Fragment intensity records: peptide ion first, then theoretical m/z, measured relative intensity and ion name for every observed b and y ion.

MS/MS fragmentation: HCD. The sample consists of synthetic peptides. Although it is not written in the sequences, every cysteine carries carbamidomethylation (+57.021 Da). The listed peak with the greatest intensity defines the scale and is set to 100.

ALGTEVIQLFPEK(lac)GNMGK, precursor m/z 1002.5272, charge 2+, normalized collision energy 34
	m/z = 147.113; rel = 6; label = y1
	m/z = 185.128; rel = 10; label = b2
	m/z = 204.134; rel = 7; label = y2
	m/z = 242.150; rel = 13; label = b3
	m/z = 335.175; rel = 5; label = y3
	m/z = 343.198; rel = 4; label = b4
	m/z = 449.218; rel = 5; label = y4
	m/z = 472.240; rel = 12; label = b5
	m/z = 506.239; rel = 22; label = y5
	m/z = 571.309; rel = 19; label = b6
	m/z = 684.393; rel = 9; label = b7
	m/z = 706.355; rel = 24; label = y6
	m/z = 812.451; rel = 4; label = b8
	m/z = 835.398; rel = 6; label = y7
	m/z = 932.451; rel = 100; label = y8
	m/z = 1079.519; rel = 56; label = y9
	m/z = 1192.603; rel = 29; label = y10
	m/z = 1320.662; rel = 15; label = y11
	m/z = 1433.746; rel = 23; label = y12
	m/z = 1532.814; rel = 7; label = y13

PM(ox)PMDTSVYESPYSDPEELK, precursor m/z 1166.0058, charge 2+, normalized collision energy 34
	m/z = 147.113; rel = 18; label = y1
	m/z = 245.095; rel = 36; label = b2
	m/z = 389.239; rel = 14; label = y3
	m/z = 615.335; rel = 100; label = y5

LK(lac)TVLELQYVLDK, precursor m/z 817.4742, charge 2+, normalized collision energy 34
	m/z = 147.113; rel = 16; label = y1
	m/z = 262.140; rel = 23; label = y2
	m/z = 314.207; rel = 100; label = b2
	m/z = 375.224; rel = 33; label = y3
	m/z = 415.255; rel = 51; label = b3
	m/z = 435.271; rel = 1; label = b7(2+)
	m/z = 474.292; rel = 27; label = y4
	m/z = 499.300; rel = 1; label = b8(2+)
	m/z = 504.274; rel = 9; label = y8(2+)
	m/z = 514.324; rel = 8; label = b4
	m/z = 627.408; rel = 2; label = b5
	m/z = 637.356; rel = 31; label = y5
	m/z = 756.450; rel = 5; label = b6
	m/z = 765.414; rel = 22; label = y6
	m/z = 878.498; rel = 29; label = y7
	m/z = 1007.541; rel = 41; label = y8
	m/z = 1120.625; rel = 63; label = y9
	m/z = 1219.693; rel = 41; label = y10
	m/z = 1320.741; rel = 95; label = y11
	m/z = 1520.857; rel = 2; label = y12

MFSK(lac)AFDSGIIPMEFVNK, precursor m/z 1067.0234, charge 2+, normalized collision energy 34
	m/z = 147.113; rel = 12; label = y1
	m/z = 261.156; rel = 22; label = y2
	m/z = 279.116; rel = 14; label = b2
	m/z = 360.224; rel = 15; label = y3
	m/z = 507.293; rel = 21; label = y4
	m/z = 566.264; rel = 5; label = b4
	m/z = 636.335; rel = 11; label = y5
	m/z = 864.428; rel = 100; label = y7
	m/z = 977.512; rel = 19; label = y8
	m/z = 1147.618; rel = 6; label = y10
	m/z = 1234.650; rel = 6; label = y11
	m/z = 1349.677; rel = 7; label = y12
	m/z = 1496.745; rel = 9; label = y13
	m/z = 1567.782; rel = 6; label = y14

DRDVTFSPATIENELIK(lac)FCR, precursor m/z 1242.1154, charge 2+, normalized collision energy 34
	m/z = 175.119; rel = 100; label = y1
	m/z = 272.135; rel = 31; label = b2
	m/z = 387.162; rel = 82; label = b3
	m/z = 486.231; rel = 28; label = b4
	m/z = 734.347; rel = 32; label = b6
	m/z = 788.368; rel = 23; label = b14(2+)
	m/z = 821.379; rel = 57; label = b7
	m/z = 1090.516; rel = 24; label = b10
	m/z = 1203.600; rel = 16; label = b11
	m/z = 1332.643; rel = 44; label = b12
	m/z = 1446.686; rel = 18; label = b13
	m/z = 1575.729; rel = 53; label = b14
	m/z = 1688.813; rel = 15; label = b15
	m/z = 1801.897; rel = 30; label = b16

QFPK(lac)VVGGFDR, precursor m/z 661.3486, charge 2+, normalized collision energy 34
	m/z = 175.119; rel = 21; label = y1
	m/z = 276.132; rel = 6; label = y5(2+)
	m/z = 276.134; rel = 6; label = b2
	m/z = 290.146; rel = 1; label = y2
	m/z = 373.187; rel = 3; label = b3
	m/z = 437.214; rel = 1; label = y3
	m/z = 475.259; rel = 1; label = y8(2+)
	m/z = 494.236; rel = 4; label = y4
	m/z = 523.785; rel = 48; label = y9(2+)
	m/z = 551.257; rel = 27; label = y5
	m/z = 597.319; rel = 2; label = y10(2+)
	m/z = 650.326; rel = 36; label = y6
	m/z = 749.394; rel = 36; label = y7
	m/z = 949.510; rel = 16; label = y8
	m/z = 1046.563; rel = 100; label = y9
	m/z = 1193.631; rel = 1; label = y10

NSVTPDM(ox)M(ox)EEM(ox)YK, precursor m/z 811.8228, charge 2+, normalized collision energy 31
	m/z = 147.113; rel = 11; label = y1
	m/z = 202.082; rel = 98; label = b2
	m/z = 301.151; rel = 100; label = b3
	m/z = 310.176; rel = 10; label = y2
	m/z = 402.198; rel = 41; label = b4
	m/z = 457.212; rel = 5; label = y3
	m/z = 562.701; rel = 7; label = y8(2+)
	m/z = 586.254; rel = 3; label = y4
	m/z = 611.227; rel = 53; label = y9(2+)
	m/z = 661.751; rel = 18; label = y10(2+)
	m/z = 715.297; rel = 10; label = y5
	m/z = 1124.394; rel = 11; label = y8
	m/z = 1221.447; rel = 59; label = y9
	m/z = 1322.495; rel = 36; label = y10
	m/z = 1421.563; rel = 5; label = y11
	m/z = 1476.533; rel = 2; label = b12

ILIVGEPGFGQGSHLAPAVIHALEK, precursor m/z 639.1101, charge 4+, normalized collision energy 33
	m/z = 147.113; rel = 4; label = y1
	m/z = 227.175; rel = 100; label = b2
	m/z = 276.155; rel = 4; label = y2
	m/z = 299.171; rel = 2; label = y5(2+)
	m/z = 340.259; rel = 24; label = b3
	m/z = 355.713; rel = 1; label = y6(2+)
	m/z = 389.239; rel = 7; label = y3
	m/z = 405.248; rel = 2; label = y7(2+)
	m/z = 439.328; rel = 2; label = b4
	m/z = 460.277; rel = 10; label = y4
	m/z = 489.293; rel = 28; label = y9(2+)
	m/z = 496.349; rel = 1; label = b5
	m/z = 524.811; rel = 4; label = y10(2+)
	m/z = 543.302; rel = 1; label = y16(3+)
	m/z = 581.353; rel = 1; label = y11(2+)
	m/z = 592.325; rel = 1; label = y17(3+)
	m/z = 597.336; rel = 18; label = y5
	m/z = 611.332; rel = 2; label = y18(3+)
	m/z = 625.392; rel = 1; label = b6
	m/z = 643.683; rel = 44; label = y19(3+)
	m/z = 649.883; rel = 2; label = y12(2+)
	m/z = 710.420; rel = 14; label = y6
	m/z = 721.909; rel = 4; label = y14(2+)
	m/z = 722.400; rel = 2; label = b22(3+)
	m/z = 785.939; rel = 2; label = y15(2+)
	m/z = 809.488; rel = 7; label = y7
	m/z = 814.449; rel = 20; label = y16(2+)
	m/z = 880.525; rel = 6; label = y8
	m/z = 887.984; rel = 10; label = y17(2+)
	m/z = 916.494; rel = 21; label = y18(2+)
	m/z = 965.021; rel = 79; label = y19(2+)
	m/z = 977.578; rel = 65; label = y9
	m/z = 1029.542; rel = 1; label = y20(2+)
	m/z = 1048.615; rel = 24; label = y10
	m/z = 1058.053; rel = 19; label = y21(2+)
	m/z = 1107.587; rel = 2; label = y22(2+)
	m/z = 1161.699; rel = 8; label = y11
	m/z = 1298.758; rel = 3; label = y12
	m/z = 1385.790; rel = 1; label = y13
	m/z = 1442.811; rel = 3; label = y14
	m/z = 1627.891; rel = 1; label = y16

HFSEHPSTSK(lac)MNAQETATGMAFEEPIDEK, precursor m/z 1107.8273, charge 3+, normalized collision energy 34
	m/z = 276.155; rel = 14; label = y2
	m/z = 285.135; rel = 27; label = b2
	m/z = 391.182; rel = 21; label = y3
	m/z = 501.209; rel = 19; label = b4
	m/z = 601.319; rel = 100; label = y5
	m/z = 605.778; rel = 9; label = b10(2+)
	m/z = 638.268; rel = 48; label = b5
	m/z = 730.362; rel = 13; label = y6
	m/z = 763.838; rel = 20; label = b13(2+)
	m/z = 859.404; rel = 10; label = y7
	m/z = 892.389; rel = 14; label = b15(2+)
	m/z = 978.431; rel = 9; label = b17(2+)
	m/z = 1006.473; rel = 25; label = y8
	m/z = 1077.510; rel = 14; label = y9
	m/z = 1210.549; rel = 10; label = b10
	m/z = 1265.572; rel = 25; label = y11
	m/z = 1341.589; rel = 12; label = b11
	m/z = 1342.607; rel = 9; label = y24(2+)
	m/z = 1366.620; rel = 14; label = y12
	m/z = 1437.657; rel = 10; label = y13
	m/z = 1526.669; rel = 10; label = b13
	m/z = 1538.704; rel = 12; label = y14

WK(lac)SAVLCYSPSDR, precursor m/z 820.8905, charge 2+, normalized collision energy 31
	m/z = 175.119; rel = 100; label = y1
	m/z = 290.146; rel = 5; label = y2
	m/z = 387.203; rel = 20; label = b2
	m/z = 474.231; rel = 24; label = y4
	m/z = 474.235; rel = 24; label = b3
	m/z = 561.263; rel = 8; label = y5
	m/z = 632.805; rel = 2; label = b10(2+)
	m/z = 644.340; rel = 5; label = b5
	m/z = 724.326; rel = 1; label = y6
	m/z = 917.455; rel = 3; label = b7
	m/z = 1167.546; rel = 2; label = y10
	m/z = 1167.550; rel = 2; label = b9

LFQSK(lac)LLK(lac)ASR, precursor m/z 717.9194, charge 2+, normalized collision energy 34
	m/z = 175.119; rel = 24; label = y1
	m/z = 261.160; rel = 20; label = b2
	m/z = 262.151; rel = 17; label = y2
	m/z = 333.188; rel = 36; label = y3
	m/z = 389.218; rel = 11; label = b3
	m/z = 476.250; rel = 3; label = b4
	m/z = 523.814; rel = 2; label = y8(2+)
	m/z = 533.304; rel = 50; label = y4
	m/z = 587.843; rel = 4; label = y9(2+)
	m/z = 646.388; rel = 59; label = y5
	m/z = 676.366; rel = 4; label = b5
	m/z = 759.472; rel = 62; label = y6
	m/z = 959.588; rel = 39; label = y7
	m/z = 1046.620; rel = 100; label = y8
	m/z = 1174.679; rel = 51; label = y9
	m/z = 1321.747; rel = 5; label = y10